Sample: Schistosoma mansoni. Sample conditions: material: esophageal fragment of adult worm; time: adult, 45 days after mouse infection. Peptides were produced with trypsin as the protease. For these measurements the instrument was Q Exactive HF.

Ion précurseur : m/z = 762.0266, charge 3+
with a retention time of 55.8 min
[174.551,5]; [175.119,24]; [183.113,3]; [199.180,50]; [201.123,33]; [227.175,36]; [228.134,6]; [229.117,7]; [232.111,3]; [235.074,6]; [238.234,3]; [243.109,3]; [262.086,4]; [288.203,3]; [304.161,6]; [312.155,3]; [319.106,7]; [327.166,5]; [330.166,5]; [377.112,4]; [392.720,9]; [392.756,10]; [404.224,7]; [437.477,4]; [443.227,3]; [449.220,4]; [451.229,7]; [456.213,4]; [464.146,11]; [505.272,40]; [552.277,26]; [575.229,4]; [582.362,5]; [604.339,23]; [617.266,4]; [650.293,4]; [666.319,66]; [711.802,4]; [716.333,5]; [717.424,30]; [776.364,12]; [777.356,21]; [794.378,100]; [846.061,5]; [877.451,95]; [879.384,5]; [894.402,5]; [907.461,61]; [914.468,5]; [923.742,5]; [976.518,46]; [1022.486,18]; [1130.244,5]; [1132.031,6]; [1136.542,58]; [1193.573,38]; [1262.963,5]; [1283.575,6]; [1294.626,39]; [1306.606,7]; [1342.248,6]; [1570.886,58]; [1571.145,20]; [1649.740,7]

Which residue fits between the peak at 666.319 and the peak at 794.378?
The gap amounts to 128.059; the matching residue is glutamine (Q) at residue mass 128.059.

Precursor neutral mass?
Applying (m/z − 1.00728) × 3 yields 2283.058 Da.

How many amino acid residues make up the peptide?
Length: 19 residues.

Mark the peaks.
  175.119 y1
  304.161 y2
  451.229 y3
  552.277 y4
  666.319 y5
  794.378 y6
  907.461 y7
  1022.486 y8
  1283.575 y10
  227.175 b2
  582.362 b5
  914.468 b8
  776.364 y6-H2O
  777.356 y6-NH3
  1306.606 y11-CH4SO
  199.180 a2
  228.134 internal LN
  235.074 internal SM[Oxidation]
  243.109 internal NQ
  262.086 internal M[Oxidation]N
  377.112 internal M[Oxidation]ND
  443.227 internal LNQS
  464.146 internal SM[Oxidation]ND

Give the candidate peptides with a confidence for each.
IILNQSNMSM[Oxidation]NDIQNTFER
Conf.: probable, 95%
Further peaks fit a co-eluting peptide: DITGC[Carbamidomethyl]VC[Carbamidomethyl]LVTGATR/2 at m/z 761.87, with b2 229.117, b3 330.166, y4 404.224, y5 505.272, y6 604.339, y7 717.424, y8 877.451, y9 976.518, y11 1193.573, y12 1294.626